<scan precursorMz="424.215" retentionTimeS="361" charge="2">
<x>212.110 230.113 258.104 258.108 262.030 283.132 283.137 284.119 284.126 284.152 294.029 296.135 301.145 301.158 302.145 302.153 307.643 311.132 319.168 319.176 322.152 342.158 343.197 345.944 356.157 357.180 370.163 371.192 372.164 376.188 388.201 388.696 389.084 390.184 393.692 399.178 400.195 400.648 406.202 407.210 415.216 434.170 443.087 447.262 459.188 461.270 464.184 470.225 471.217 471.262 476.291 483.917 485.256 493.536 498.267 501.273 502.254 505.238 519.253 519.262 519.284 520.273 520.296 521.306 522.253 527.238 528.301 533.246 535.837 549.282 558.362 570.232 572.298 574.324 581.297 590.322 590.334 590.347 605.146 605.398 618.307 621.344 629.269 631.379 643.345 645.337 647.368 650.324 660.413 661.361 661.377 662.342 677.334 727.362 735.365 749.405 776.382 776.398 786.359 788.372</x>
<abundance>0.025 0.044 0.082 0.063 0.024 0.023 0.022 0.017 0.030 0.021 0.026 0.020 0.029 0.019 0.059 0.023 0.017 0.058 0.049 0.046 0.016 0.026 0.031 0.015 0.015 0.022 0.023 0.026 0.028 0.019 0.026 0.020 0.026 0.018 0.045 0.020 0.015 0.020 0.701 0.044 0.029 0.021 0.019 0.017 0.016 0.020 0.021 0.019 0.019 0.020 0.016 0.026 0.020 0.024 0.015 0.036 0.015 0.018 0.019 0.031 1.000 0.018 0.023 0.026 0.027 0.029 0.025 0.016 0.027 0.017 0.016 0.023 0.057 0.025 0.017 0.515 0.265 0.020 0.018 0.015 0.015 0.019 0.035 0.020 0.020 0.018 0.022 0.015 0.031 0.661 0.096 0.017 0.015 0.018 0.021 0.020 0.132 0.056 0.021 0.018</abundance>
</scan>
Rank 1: ADAALSSGR - almost certain
Molecular formula: C33H58N12O14 | Intensity explained: 61% | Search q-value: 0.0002 | From protein: Small ribosomal subunit protein uS19 (rpsS, Q9A8U9) | Species: Caulobacter vibrioides | Neutral mass: 846.415 Da
Identified fragments: 230.11 a3, 258.11 b3, 301.16 y3-H2O, 302.15 y3-NH3, 311.13 b4-H2O, 319.18 y3, 343.20 int. AALS, 371.19 int. DAAL, 388.70 y8++, 406.20 y4, 415.22 prec-H2O++, 501.27 y5-H2O, 502.25 y5-NH3, 519.28 y5, 590.32 y6, 643.35 y7-H2O, 661.36 y7, 776.38 y8

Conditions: Sample organism: Caulobacter vibrioides. Digest: trypsin. The data come from timsTOF Pro.